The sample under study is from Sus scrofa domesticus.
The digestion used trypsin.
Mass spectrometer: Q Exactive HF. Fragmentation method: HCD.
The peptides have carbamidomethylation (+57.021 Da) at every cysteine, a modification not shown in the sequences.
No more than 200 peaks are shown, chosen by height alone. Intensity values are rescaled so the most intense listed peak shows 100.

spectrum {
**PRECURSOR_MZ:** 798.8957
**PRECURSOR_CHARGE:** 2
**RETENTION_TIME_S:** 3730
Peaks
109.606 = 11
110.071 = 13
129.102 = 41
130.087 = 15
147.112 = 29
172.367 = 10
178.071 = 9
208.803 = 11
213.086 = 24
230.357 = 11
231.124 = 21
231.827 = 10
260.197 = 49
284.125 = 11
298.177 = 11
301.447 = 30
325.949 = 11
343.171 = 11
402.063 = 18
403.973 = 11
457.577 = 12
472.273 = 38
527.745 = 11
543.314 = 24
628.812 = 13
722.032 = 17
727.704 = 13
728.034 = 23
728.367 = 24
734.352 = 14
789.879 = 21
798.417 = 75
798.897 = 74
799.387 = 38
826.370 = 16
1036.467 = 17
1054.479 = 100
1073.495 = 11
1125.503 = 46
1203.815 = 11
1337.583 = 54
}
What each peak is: 147.112 = y1 +K, 260.197 = y2 +L, 472.273 = y4 +PD, 543.314 = y5 +A, 343.171 = b3 +EGR, 826.370 = b7, 1054.479 = b9 +ID, 527.745 = b9++, 1125.503 = b10 +A, 1337.583 = b12 +PD, 129.102 = y1-H2O, 130.087 = y1-NH3, 1036.467 = b9-H2O, 789.879 = p-H2O++, 798.897 = p++, 213.086 = internal-PD, 284.125 = internal-DAP
Call: EGRPQEEIDAPDLK
Confidence: 90%
Alternative assignments: none in contention
Mods: none | Chemical formula: C67H109N19O26 | Calculated monoisotopic mass: 1595.7791 Da | Mass error: -1.4 ppm | Bond coverage: 6 of 13 | Residues whose order the peaks leave open: E1-R3, P4-E7, I8-D9, P11-D12